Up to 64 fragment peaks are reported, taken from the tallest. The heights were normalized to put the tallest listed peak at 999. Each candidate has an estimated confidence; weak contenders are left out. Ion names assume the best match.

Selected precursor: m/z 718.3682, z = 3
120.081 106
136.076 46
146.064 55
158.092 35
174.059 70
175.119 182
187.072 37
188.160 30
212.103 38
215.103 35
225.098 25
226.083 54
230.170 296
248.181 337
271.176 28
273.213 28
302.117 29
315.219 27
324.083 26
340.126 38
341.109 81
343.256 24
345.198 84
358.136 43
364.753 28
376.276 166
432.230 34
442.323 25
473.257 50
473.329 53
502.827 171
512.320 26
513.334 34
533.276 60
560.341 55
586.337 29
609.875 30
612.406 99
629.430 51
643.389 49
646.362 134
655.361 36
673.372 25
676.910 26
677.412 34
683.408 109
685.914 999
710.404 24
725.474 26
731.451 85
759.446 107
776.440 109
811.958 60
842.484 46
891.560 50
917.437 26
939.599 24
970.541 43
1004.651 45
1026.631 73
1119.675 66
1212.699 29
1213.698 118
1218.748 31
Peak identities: 376.28 (y1), 629.43 (y3), 315.22 (y3^2), 364.75 (y4^2), 891.56 (y5), 1004.65 (y6), 502.83 (y6^2), 1119.68 (y7), 560.34 (y7^2), 1218.75 (y8), 609.88 (y8^2), 683.41 (y9^2), 776.44 (y11^2), 811.96 (y12^2), 174.06 (b1), 302.12 (b2), 612.41 (y3-NH3), 146.06 (a1), 358.14 (int(QND)), 120.08 (immonium F), 136.08 (immonium Y), 230.17 (cleaved tag)
Shortlist:
- [Acetyl]-MQNDAGEFVDLYVPRK[TMT6plex] [very strong]
Elemental formula: C93[13C]4H150N23[15N]O29S
Error: +0.1 ppm
Matched intensity: 35%
Bonds covered: 12 of 15
Taxon: Homo sapiens
Measured neutral mass: 2152.083 Da
Order not shown by the fragments: N3-D4, G6-E7, P14-R15

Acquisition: Sampled organism(s): Homo sapiens. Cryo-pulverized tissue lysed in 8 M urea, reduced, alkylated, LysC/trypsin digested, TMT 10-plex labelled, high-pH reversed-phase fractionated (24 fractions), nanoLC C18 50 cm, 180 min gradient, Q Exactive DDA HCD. Experimental condition: material: lung tissue; clinical group: never-smoker lung adenocarcinoma without EGFR or ALK alteration; extract: tryptic peptides, high-pH reversed-phase fraction, global proteome; fraction: 8. Enzyme: trypsin. The measurements used Q Exactive as the mass spectrometer and HCD for fragmentation.